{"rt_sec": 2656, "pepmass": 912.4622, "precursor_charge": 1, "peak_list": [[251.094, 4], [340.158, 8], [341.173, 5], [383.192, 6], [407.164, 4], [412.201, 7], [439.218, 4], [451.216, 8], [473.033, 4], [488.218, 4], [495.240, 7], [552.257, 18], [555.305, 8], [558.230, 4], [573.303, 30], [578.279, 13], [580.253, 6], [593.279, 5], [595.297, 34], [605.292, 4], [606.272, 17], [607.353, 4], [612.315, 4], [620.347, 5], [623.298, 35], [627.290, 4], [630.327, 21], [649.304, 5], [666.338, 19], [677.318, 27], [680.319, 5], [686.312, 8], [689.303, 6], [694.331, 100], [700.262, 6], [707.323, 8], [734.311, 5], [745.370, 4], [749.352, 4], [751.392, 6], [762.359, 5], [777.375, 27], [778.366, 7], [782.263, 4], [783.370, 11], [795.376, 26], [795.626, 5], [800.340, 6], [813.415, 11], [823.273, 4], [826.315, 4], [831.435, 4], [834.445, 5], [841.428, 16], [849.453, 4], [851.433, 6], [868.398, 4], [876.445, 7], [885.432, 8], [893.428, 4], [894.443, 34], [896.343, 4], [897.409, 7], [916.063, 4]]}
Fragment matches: 573.303 is y5, 630.327 is y6 +G, 841.428 is y8 +PN, 340.158 is b4, 623.298 is b6 +PW, 694.331 is b7 +A, 795.376 is b8 +T, 555.305 is y5-H2O, 612.315 is y6-H2O, 605.292 is b6-H2O, 606.272 is b6-NH3, 677.318 is b7-NH3, 777.375 is b8-H2O, 778.366 is b8-NH3, 595.297 is a6, 666.338 is a7, 894.443 is p-H2O, 412.201 is int(GPWA), 552.257 is int(PNGPW)
Proposed peptide: APNGPWATV, high
Modifications: none; Monoisotopic mass: 911.4501 Da; Precursor error: +5.3 ppm; Share of listed intensity explained: 64%; Backbone bonds with an ion: 6 of 8; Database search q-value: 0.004; Protein: Acetylcholinesterase (ACHE, P22303); Organism: Homo sapiens; Measured neutral mass: 911.455 Da; Order taken from the database: P2-N3, P5-W6

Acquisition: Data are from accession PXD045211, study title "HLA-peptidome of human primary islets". Source organism: Homo sapiens. The sample: material: pancreatic islets; clinical group: non-diabetic donor; treatment: none (untreated); extract: HLA class I-bound peptides (W6/32 immunoprecipitation). These peptides were analyzed without prior protease digestion. Spectra were acquired on timsTOF SCP.